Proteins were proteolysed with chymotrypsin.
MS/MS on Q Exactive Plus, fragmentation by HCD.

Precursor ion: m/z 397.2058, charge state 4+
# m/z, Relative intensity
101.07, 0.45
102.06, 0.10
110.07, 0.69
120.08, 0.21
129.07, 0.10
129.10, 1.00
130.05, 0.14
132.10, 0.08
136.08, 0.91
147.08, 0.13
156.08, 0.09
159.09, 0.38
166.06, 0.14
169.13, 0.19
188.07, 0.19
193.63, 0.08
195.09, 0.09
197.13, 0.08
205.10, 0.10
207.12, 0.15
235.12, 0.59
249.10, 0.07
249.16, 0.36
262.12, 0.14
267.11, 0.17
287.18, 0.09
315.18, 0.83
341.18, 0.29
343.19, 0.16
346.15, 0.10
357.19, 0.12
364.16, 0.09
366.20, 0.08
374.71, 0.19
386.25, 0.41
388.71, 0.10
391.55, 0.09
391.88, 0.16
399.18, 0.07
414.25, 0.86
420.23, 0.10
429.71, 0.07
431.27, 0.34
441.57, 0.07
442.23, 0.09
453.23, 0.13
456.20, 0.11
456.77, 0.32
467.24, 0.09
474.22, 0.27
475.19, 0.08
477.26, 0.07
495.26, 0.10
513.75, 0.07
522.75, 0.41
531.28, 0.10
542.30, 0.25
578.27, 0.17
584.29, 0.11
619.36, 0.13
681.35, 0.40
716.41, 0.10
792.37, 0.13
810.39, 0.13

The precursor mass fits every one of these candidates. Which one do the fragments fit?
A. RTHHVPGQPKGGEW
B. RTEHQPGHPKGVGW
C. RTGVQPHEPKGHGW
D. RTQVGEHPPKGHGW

RTGVQPHEPKGHGW (C). Tally of matched b and y ions: 2 for A, 3 for B, 16 for C and 11 for D.

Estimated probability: 0.99
Peak assignments: 101.07 [immonium Q] | 102.06 [immonium E] | 110.07 [immonium H] | 159.09 [immonium W] | 195.09 [internal-GH] | 205.10 [y1] | 207.12 [internal-PH-CO] | 235.12 [internal-PH] | 249.10 [internal-HE-H2O] | 262.12 [y2] | 267.11 [internal-HE] | 287.18 [a3] | 315.18 [b3] | 341.18 [y6^2] | 346.15 [internal-PHE-H2O] | 364.16 [internal-PHE] | 386.25 [a4] | 388.71 [b7^2] | 399.18 [y3] | 414.25 [b4] | 420.23 [internal-PKGH] | 442.23 [b12^3] | 453.23 [b8^2] | 456.20 [y4] | 474.22 [y8^2] | 477.26 [internal-PKGHG] | 513.75 [y9-H2O^2] | 522.75 [y9^2] | 542.30 [b5] | 578.27 [y10-NH3^2] | 584.29 [y5] | 681.35 [y6] | 792.37 [y7-H2O] | 810.39 [y7]